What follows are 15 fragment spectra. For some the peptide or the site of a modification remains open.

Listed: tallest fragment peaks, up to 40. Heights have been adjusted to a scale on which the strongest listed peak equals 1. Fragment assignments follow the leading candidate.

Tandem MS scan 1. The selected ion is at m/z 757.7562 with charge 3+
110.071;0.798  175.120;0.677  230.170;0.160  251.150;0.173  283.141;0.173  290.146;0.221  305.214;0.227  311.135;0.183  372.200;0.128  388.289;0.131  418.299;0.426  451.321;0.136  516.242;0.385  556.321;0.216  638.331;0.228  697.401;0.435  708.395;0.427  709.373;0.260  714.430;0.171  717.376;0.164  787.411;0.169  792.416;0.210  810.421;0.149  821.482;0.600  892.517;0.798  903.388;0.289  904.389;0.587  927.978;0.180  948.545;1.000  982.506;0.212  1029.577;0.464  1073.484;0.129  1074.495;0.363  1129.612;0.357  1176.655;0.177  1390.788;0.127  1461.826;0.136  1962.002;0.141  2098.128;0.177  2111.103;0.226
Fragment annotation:
- 175.120: y1 +R
- 290.146: y2 +D
- 516.242: y4 +PE
- 948.545: y5 +K[+304.2071]
- 1176.655: y7 +LD
- 1390.788: y9 +TI
- 1461.826: y10 +A
- 418.299: b1 +[+304.2071]-L
- 638.331: b3 +C[+45.9877]A
- 709.373: b4 +A
- 810.421: b5 +T
- 982.506: b7 +AT
- 792.416: b5-18
- 305.214: whole tag
Best match: [+304.2071]-LC[+45.9877]AATATILDK[+304.2071]PEDR (90%)
Protein: D-dopachrome decarboxylase (Ddt, O35215)

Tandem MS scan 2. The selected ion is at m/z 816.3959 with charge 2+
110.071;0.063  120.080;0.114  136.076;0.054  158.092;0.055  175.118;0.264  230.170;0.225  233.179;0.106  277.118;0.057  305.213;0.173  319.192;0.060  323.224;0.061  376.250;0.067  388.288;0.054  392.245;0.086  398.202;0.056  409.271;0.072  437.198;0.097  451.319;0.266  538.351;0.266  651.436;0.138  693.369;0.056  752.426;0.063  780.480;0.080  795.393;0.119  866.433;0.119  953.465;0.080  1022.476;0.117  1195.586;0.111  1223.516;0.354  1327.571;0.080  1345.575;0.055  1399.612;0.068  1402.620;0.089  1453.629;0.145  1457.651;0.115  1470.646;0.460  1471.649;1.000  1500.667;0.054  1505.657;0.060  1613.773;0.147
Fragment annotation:
- 175.118: y1 +R
- 437.198: y3 +C[+45.9877]L
- 1022.476: y9
- 392.245: b1 +[+304.2071]-S
- 795.393: b4 +W[+31.9898]GQ
- 866.433: b5 +A
- 953.465: b6 +S
- 1195.586: b8 +LE
- 158.092: y1-17
- 1223.516: y10-17
- 305.213: whole tag
Best match: [+304.2071]-SW[+31.9898]GQASLEC[+45.9877]LR (40%)

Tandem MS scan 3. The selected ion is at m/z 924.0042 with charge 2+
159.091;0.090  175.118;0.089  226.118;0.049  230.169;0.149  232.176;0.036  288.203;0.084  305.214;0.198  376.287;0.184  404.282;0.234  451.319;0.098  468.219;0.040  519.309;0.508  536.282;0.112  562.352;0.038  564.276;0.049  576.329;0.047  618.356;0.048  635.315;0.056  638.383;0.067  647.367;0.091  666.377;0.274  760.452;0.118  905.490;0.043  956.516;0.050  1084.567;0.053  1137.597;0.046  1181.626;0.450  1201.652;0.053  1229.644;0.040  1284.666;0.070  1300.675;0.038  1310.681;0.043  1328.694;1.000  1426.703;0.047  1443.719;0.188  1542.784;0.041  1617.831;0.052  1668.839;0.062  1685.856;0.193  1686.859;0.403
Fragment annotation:
- 175.118: y1 +R
- 618.356: y6
- 956.516: y9 +D(-h2o)QL
- 1084.567: y10 +Q
- 1181.626: y11 +P
- 1328.694: y12 +F
- 1443.719: y13 +D
- 404.282: b1 +(tmtpro)-V
- 519.309: b2 +D
- 666.377: b3 +F
- 1229.644: b8
- 1300.675: b9 +A
- 1310.681: y12-18
- 1426.703: y13-17
- 376.287: a1
- 638.383: a3
- 1201.652: a8
- 226.118: int(PQ)
- 564.276: int(PQD(-h2o)QL)
- 635.315: int(PQD(-h2o)QLA)
- 305.214: whole tag
Best match: (tmtpro)-VDFPQD(-h2o)QLATLTGR (85%)
Monoisotopic mass: 1845.9910 Da | Backbone bonds with an ion: 8 of 13 | Protein: Malate dehydrogenase, mitochondrial (Mdh2, P08249)

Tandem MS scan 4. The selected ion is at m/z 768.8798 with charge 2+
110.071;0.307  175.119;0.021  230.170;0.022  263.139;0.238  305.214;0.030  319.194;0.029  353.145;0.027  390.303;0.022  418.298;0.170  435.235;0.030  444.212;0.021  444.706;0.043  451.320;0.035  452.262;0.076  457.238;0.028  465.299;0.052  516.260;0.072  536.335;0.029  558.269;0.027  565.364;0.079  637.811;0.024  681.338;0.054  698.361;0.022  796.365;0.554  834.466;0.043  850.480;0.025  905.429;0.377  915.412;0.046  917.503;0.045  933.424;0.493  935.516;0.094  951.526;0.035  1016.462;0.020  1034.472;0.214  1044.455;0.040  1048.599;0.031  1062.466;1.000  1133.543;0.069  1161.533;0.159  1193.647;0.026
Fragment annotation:
- 263.139: y2 +PF
- 418.298: b1 +[+304.2071]-L
- 681.338: b3 +C[+45.9877]N
- 796.365: b4 +D
- 933.424: b5 +H
- 1062.466: b6 +E
- 1161.533: b7 +V
- 637.811: b8^2 +L
- 915.412: b5-18
- 1044.455: b6-18
- 390.303: a1
- 905.429: a5
- 1034.472: a6
- 1133.543: a7
- 110.071: imm. H
- 305.214: whole tag
Best match: [+304.2071]-LC[+45.9877]NDHEVLPF (85%)
Protein: Heterogeneous nuclear ribonucleoprotein L-like (Hnrnpll, Q921F4)

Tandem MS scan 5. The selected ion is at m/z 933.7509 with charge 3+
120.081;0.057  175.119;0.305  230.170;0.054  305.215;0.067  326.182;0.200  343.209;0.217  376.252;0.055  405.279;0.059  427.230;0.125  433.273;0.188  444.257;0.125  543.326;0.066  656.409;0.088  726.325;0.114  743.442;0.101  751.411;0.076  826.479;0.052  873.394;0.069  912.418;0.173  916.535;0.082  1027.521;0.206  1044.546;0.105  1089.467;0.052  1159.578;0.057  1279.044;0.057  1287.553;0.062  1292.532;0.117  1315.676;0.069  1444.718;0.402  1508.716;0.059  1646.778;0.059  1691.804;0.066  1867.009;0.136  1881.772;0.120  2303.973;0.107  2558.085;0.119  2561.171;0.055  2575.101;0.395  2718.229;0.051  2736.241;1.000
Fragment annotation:
- 175.119: y1 +R
- 343.209: y3 +PA
- 444.257: y4 +T
- 543.326: y5 +V
- 656.409: y6 +I
- 743.442: y7 +S
- 1508.716: y12
- 433.273: b1 +[+304.2071]-Q
- 726.325: b4 +C[+45.9877]SG
- 873.394: b5 +F
- 1089.467: b7 +SE
- 326.182: y3-17
- 427.230: y4-17
- 826.479: y8-64
- 1044.546: y9-64
- 1159.578: y10-64
- 1315.676: y11-64
- 1444.718: y12-64
- 1646.778: y14-64
- 405.279: a1
- 912.418: p-64^3
- 120.081: imm. F
- 305.215: whole tag
Best match: [+304.2071]-QC[+45.9877]SGFSESDERDW[+31.9898]M[+15.9949]SIVTPAR (35%)

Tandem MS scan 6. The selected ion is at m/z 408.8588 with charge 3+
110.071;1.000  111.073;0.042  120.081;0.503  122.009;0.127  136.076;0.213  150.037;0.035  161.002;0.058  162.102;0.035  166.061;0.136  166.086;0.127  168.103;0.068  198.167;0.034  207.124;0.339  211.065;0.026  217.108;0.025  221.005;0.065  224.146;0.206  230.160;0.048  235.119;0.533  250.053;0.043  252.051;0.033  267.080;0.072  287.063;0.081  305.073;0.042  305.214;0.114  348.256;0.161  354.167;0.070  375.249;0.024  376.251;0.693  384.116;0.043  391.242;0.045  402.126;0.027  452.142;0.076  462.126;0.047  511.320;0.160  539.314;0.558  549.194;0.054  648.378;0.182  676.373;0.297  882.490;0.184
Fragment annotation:
- 166.086: y1 +F
- 452.142: y3 +HC[+45.9877]
- 549.194: y4 +P
- 376.251: b1 +[+304.2071]-A
- 539.314: b2 +Y
- 676.373: b3 +H
- 348.256: a1
- 511.320: a2
- 648.378: a3
- 207.124: int(HP-28)
- 235.119: int(HP)
- 287.063: int(HC[+45.9877])
- 384.116: int(PHC[+45.9877])
- 110.071: imm. H
- 120.081: imm. F
- 136.076: imm. Y
- 305.214: whole tag
- 111.073: imm. H M+1
Best match: [+304.2071]-AYHPHC[+45.9877]F (65%)

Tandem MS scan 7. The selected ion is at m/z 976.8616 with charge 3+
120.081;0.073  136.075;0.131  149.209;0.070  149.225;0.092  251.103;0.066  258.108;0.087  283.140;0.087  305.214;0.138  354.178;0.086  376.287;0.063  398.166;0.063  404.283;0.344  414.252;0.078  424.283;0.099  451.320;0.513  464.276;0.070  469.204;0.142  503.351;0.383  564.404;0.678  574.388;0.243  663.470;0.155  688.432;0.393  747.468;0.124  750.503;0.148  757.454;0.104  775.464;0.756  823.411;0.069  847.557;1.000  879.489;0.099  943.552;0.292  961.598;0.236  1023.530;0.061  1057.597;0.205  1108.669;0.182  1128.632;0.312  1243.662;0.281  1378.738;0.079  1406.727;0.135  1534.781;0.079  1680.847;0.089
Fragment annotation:
- 451.320: y1 +K(tmtpro)
- 564.404: y2 +L
- 663.470: y3 +V
- 750.503: y4 +S
- 847.557: y5 +P
- 424.283: y5^2
- 961.598: y6 +N
- 1108.669: y7 +F
- 404.283: b1 +(tmtpro)-V
- 503.351: b2 +V
- 574.388: b3 +A
- 688.432: b4 +N
- 775.464: b5 +S
- 943.552: b7 +PA
- 1057.597: b8 +N
- 1128.632: b9 +A
- 1243.662: b10 +D
- 1406.727: b11 +Y
- 757.454: b5-18
- 376.287: a1
- 747.468: a5
- 283.140: int(PAN)
- 354.178: int(PANA)
- 469.204: int(PANAD)
- 120.081: imm. F
- 136.075: imm. Y
- 305.214: whole tag
Best match: (tmtpro)-VVANSPANADYQ(deam)ERFNPSVLK(tmtpro) (70%); or (tmtpro)-VVANSPANADYQERFN(deam)PSVLK(tmtpro) (10%); or (tmtpro)-VVANSPANADYQERFNPSVLK(tmtpro) selected as M+1 (10%)
The 1 Da shift has two readings: isotope or deamidation.

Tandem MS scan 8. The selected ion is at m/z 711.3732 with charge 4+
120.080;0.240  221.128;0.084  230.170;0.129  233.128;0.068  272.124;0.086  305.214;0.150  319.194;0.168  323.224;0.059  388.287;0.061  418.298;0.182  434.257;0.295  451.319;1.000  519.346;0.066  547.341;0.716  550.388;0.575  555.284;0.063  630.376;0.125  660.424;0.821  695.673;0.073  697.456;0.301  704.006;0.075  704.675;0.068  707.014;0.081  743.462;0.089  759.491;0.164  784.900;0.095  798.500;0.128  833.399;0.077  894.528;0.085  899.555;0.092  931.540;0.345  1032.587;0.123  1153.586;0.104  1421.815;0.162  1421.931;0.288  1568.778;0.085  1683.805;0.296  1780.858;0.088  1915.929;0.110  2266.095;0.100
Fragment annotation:
- 451.319: y1 +K(tmtpro)
- 550.388: y2 +V
- 697.456: y3 +F
- 798.500: y4 +T
- 899.555: y5 +T
- 434.257: b1 +(tmtpro)-E
- 547.341: b2 +I
- 660.424: b3 +L
- 759.491: b4 +V
- 931.540: b6 +GD
- 1568.778: b12
- 1683.805: b13 +D
- 1780.858: b14 +P
- 519.346: a2
- 272.124: int(VGD)
- 120.080: imm. F
- 305.214: whole tag
Best match: (tmtpro)-EILVGDVGQTVDDPYTTFVK(tmtpro) with a calcium ion in place of two protons (+37.947 Da); the site is not settled (90%)
Protein: Cofilin-1 (Cfl1, P18760)

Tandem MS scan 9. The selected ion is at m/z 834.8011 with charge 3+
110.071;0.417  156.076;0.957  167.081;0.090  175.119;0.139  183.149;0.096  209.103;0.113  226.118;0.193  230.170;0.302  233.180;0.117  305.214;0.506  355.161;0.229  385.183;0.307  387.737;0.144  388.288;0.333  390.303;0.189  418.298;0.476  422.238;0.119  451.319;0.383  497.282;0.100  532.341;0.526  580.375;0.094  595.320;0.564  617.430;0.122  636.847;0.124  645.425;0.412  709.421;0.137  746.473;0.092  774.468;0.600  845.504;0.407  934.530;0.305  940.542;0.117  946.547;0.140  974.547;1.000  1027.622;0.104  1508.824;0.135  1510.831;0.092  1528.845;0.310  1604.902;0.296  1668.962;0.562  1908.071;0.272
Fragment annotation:
- 156.076: y1 +H
- 385.183: y4 +GTA
- 595.320: y6 +PI
- 1027.622: y7 +K(tmtpro)
- 1528.845: y11
- 418.298: b1 +(tmtpro)-I
- 532.341: b2 +N
- 645.425: b3 +L
- 774.468: b4 +E
- 845.504: b5 +A
- 974.547: b6 +E
- 1908.071: b11
- 209.103: y2-18
- 1510.831: y11-18
- 390.303: a1
- 617.430: a3
- 746.473: a4
- 946.547: a6
- 226.118: int(PQ)
- 355.161: int(EPQ)
- 580.375: int(FK(tmtpro))
- 709.421: int(EFK(tmtpro))
- 934.530: int(PQEFK(tmtpro))
- 110.071: imm. H
- 305.214: whole tag
Best match: (tmtpro)-INLEAEPQEFK(tmtpro)PIGTAH (99%)
Monoisotopic mass: 2501.3775 Da | Backbone bonds with an ion: 10 of 16 | Protein: PDZ and LIM domain protein 3 (Pdlim3, O70209)

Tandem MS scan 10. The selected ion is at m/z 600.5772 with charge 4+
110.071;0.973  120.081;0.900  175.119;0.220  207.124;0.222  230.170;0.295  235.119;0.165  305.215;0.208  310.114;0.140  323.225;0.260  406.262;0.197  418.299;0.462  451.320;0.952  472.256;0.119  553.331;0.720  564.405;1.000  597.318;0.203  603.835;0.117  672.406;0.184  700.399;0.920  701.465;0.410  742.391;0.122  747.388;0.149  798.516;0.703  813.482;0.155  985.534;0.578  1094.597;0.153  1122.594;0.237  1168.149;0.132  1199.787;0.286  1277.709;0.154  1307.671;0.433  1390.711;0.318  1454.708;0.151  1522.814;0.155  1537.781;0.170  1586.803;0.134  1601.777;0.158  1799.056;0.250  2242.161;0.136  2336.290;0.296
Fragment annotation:
- 451.320: y1 +K(tmtpro)
- 564.405: y2 +L
- 701.465: y3 +H
- 798.516: y4 +P
- 603.835: y7^2 +NM(ox)F
- 1277.709: y8 +A
- 472.256: y9^3 +H
- 1586.803: y11 +GD
- 406.262: b1 +(tmtpro)-T
- 553.331: b2 +F
- 700.399: b3 +F
- 813.482: b4 +I
- 985.534: b6 +GD
- 1122.594: b7 +H
- 597.318: b8^2 +A
- 1307.671: b9 +N
- 1454.708: b10 +M(ox)
- 1601.777: b11 +F
- 1522.814: y11-64
- 1390.711: b10-64
- 1537.781: b11-64
- 672.406: a3
- 1094.597: a7
- 207.124: int(PH-28)
- 235.119: int(PH)
- 310.114: int(GDH)
- 110.071: imm. H
- 120.081: imm. F
- 305.215: whole tag
Best match: (tmtpro)-TFFIGDHANM(ox)FPHLK(tmtpro) (99%)
Monoisotopic mass: 2398.2753 Da | Backbone bonds with an ion: 13 of 14 | Protein: UDP-N-acetylglucosamine--peptide N-acetylglucosaminyltransferase 110 kDa subunit (Ogt, Q8CGY8)

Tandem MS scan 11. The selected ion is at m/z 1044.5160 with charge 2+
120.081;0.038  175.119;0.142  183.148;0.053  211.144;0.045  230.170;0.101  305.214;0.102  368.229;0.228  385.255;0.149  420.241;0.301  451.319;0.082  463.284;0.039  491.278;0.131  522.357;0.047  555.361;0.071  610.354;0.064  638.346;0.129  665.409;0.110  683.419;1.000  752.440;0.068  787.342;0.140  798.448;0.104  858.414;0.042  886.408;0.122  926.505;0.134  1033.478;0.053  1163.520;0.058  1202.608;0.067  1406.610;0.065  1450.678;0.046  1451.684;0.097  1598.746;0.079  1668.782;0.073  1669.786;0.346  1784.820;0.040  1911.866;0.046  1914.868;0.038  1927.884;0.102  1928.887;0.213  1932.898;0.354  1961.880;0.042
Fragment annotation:
- 175.119: y1 +R
- 385.255: y3 +PL
- 555.361: y5 +GL
- 683.419: y6 +Q
- 798.448: y7 +N[+0.9840]
- 926.505: y8 +Q
- 1202.608: y10 +FE
- 1450.678: y12 +C[+45.9877]V
- 1668.782: y14 +AF
- 420.241: b1 +[+304.2071]-D
- 491.278: b2 +A
- 638.346: b3 +F
- 787.342: b4 +C[+45.9877]
- 886.408: b5 +V
- 1033.478: b6 +F
- 368.229: y3-17
- 463.284: a2
- 610.354: a3
- 858.414: a5
- 183.148: int(LP-28)
- 211.144: int(LP)
- 120.081: imm. F
- 305.214: whole tag
Best match: [+304.2071]-DAFC[+45.9877]VFEQN[+0.9840]QGLPLR (90%)
Protein: Amine oxidase [copper-containing] 3 (Aoc3, O70423)

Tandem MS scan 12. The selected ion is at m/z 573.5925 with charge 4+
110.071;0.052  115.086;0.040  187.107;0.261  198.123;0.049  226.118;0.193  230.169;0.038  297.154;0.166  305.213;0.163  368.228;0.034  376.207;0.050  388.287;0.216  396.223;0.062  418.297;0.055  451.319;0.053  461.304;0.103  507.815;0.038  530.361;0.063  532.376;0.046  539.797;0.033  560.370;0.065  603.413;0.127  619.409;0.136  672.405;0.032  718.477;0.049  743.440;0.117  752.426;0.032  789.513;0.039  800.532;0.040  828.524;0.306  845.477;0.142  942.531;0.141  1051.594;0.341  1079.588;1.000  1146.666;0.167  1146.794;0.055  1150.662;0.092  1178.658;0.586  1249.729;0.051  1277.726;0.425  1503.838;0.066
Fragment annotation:
- 187.107: y2 +PA
- 619.409: y3 +K(tmtpro)
- 718.477: y4 +V
- 789.513: y5 +A
- 507.815: y7^2 +PQ
- 845.477: b5
- 942.531: b6 +P
- 1079.588: b7 +H
- 1178.658: b8 +V
- 1277.726: b9 +V
- 1051.594: a7
- 1150.662: a8
- 1249.729: a9
- 198.123: int(PQ-28)
- 226.118: int(PQ)
- 297.154: int(PQA)
- 396.223: int(VPQA)
- 530.361: int(K(tmtpro)P)
- 532.376: int(VK(tmtpro))
- 603.413: int(AVK(tmtpro))
- 828.524: int(PQAVK(tmtpro))
- 110.071: imm. H
- 305.213: whole tag
Best match: (tmtpro)-RPASEPHVVPQAVK(tmtpro)PA (99%)
Monoisotopic mass: 2290.3407 Da | Backbone bonds with an ion: 9 of 15 | Protein: Titin (Ttn, A2ASS6)

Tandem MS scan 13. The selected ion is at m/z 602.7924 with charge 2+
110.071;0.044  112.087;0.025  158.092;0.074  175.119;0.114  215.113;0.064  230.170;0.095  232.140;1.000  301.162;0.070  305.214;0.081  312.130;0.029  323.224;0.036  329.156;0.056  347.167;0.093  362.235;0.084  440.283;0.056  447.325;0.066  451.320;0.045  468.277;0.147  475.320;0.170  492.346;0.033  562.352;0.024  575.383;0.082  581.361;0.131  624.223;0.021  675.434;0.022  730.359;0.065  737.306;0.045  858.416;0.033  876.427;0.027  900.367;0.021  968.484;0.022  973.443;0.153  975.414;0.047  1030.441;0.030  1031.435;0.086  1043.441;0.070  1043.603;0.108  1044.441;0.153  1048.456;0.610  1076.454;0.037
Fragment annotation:
- 175.119: y1 +R
- 232.140: y2 +G
- 347.167: y3 +N[+0.9840]
- 624.223: y5 +C[+45.9877]Q
- 737.306: y6 +L
- 468.277: b1 +[+304.2071]-Y
- 581.361: b2 +L
- 730.359: b3 +C[+45.9877]
- 858.416: b4 +Q
- 973.443: b5 +N[+0.9840]
- 158.092: y1-17
- 215.113: y2-17
- 329.156: y3-18
- 440.283: a1
- 112.087: imm. R-17
- 305.214: whole tag
Best match: [+304.2071]-YLC[+45.9877]QN[+0.9840]GR (90%)
Protein: Fibrillin-1 (Fbn1, Q61554)

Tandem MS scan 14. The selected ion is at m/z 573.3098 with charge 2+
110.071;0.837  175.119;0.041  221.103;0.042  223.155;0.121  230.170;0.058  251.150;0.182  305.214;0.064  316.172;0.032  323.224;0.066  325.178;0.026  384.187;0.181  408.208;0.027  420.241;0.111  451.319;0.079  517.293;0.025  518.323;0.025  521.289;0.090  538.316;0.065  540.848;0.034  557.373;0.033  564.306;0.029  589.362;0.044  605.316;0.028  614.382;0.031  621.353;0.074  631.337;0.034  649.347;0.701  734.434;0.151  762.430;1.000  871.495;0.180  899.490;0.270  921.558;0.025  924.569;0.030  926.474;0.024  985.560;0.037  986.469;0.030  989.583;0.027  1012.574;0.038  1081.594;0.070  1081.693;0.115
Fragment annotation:
- 384.187: y3 +HLD
- 420.241: b1 +(tmtpro)-D
- 521.289: b2 +T
- 649.347: b3 +Q
- 762.430: b4 +L
- 899.490: b5 +H
- 1012.574: b6 +L
- 631.337: b3-18
- 621.353: a3
- 734.434: a4
- 871.495: a5
- 564.306: p-18^2
- 223.155: int(LH-28)
- 251.150: int(LH)
- 110.071: imm. H
- 305.214: whole tag
Best match: (tmtpro)-DTQLHLD (98%)
Monoisotopic mass: 1144.6049 Da | Backbone bonds with an ion: 6 of 6

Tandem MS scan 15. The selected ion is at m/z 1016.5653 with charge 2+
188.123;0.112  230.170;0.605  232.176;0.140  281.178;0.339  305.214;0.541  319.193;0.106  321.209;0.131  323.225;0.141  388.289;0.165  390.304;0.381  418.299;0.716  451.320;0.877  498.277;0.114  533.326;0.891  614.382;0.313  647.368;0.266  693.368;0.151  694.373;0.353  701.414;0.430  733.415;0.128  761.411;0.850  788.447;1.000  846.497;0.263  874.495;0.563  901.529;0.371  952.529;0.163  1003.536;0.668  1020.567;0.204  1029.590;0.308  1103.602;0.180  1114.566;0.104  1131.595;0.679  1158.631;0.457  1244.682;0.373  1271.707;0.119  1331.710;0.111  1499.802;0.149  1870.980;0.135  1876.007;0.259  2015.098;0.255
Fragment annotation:
- 451.320: y1 +K(tmtpro)
- 614.382: y2 +Y
- 701.414: y3 +S
- 788.447: y4 +S
- 901.529: y5 +I
- 1029.590: y6 +Q
- 1158.631: y7 +E
- 1271.707: y8 +I
- 1499.802: y10 +NN
- 418.299: b1 +(tmtpro)-I
- 533.326: b2 +D
- 647.368: b3 +N
- 761.411: b4 +N
- 874.495: b5 +I
- 1003.536: b6 +E
- 1131.595: b7 +Q
- 1244.682: b8 +I
- 1331.710: b9 +S
- 1114.566: b7-17
- 390.304: a1
- 733.415: a4
- 846.497: a5
- 1103.602: a7
- 305.214: whole tag
Best match: (tmtpro)-IDNNIEQISSYK(tmtpro) (99%)
Monoisotopic mass: 2031.1134 Da | Backbone bonds with an ion: 11 of 11 | Protein: Keratin, type I cytoskeletal 10 (KRT10, P13645)

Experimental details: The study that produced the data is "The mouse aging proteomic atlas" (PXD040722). Organism(s): Mus musculus. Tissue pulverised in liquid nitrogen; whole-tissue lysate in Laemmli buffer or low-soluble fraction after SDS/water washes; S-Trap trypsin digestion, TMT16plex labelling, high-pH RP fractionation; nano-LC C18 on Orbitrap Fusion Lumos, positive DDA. Digestion enzyme: trypsin. Instrument used: Orbitrap Fusion Lumos.